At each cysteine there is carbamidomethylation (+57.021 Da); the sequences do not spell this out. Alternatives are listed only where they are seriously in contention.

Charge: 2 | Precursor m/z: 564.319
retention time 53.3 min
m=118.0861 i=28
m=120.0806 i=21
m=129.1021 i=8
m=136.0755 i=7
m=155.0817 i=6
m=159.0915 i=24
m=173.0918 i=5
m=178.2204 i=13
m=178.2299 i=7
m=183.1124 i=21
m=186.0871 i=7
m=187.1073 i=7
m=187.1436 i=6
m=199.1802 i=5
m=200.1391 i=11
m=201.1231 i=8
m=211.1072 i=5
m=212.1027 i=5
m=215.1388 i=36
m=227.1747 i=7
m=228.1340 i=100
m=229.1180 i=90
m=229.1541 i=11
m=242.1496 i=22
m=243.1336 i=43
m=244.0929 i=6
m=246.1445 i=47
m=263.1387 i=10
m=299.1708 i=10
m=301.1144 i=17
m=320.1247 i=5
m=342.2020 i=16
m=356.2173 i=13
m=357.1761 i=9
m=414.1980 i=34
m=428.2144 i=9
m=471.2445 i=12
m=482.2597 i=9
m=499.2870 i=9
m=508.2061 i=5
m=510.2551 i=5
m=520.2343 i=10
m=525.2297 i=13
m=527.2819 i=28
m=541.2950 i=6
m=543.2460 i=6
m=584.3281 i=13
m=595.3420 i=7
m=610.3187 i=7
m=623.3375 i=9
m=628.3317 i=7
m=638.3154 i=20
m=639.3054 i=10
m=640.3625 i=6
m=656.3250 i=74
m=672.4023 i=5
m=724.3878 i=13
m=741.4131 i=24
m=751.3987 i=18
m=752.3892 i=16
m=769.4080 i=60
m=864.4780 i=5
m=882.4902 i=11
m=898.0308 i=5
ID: LEIGQDLIQV (near certain)
Intensity explained: 66%
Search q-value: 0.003
Observed mass: 1126.623 Da
Peptide ends: one end was not made by the enzyme
Annotated peaks: 118.0861 (y1); 186.0871 (int. GQ); 199.1802 (int. LI-CO); 215.1388 (a2); 227.1747 (int. LI); 228.1340 (y2-H2O); 229.1180 (y2-NH3); 242.1496 (int. IQ); 243.1336 (b2); 244.0929 (int. QD); 246.1445 (y2); 299.1708 (int. IGQ); 301.1144 (int. GQD); 342.2020 (y3-NH3); 356.2173 (b3); 357.1761 (int. QDL); 414.1980 (int. IGQD); 428.2144 (int. EIGQ); 541.2950 (b5); 628.3317 (a6); 638.3154 (b6-H2O); 656.3250 (b6); 741.4131 (a7); 751.3987 (b7-H2O); 769.4080 (b7); 864.4780 (b8-H2O); 882.4902 (b8)

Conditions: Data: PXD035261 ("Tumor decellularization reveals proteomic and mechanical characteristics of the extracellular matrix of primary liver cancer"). Organism(s): Homo sapiens. Protease: trypsin. Run on Orbitrap Fusion Lumos, fragmented with HCD.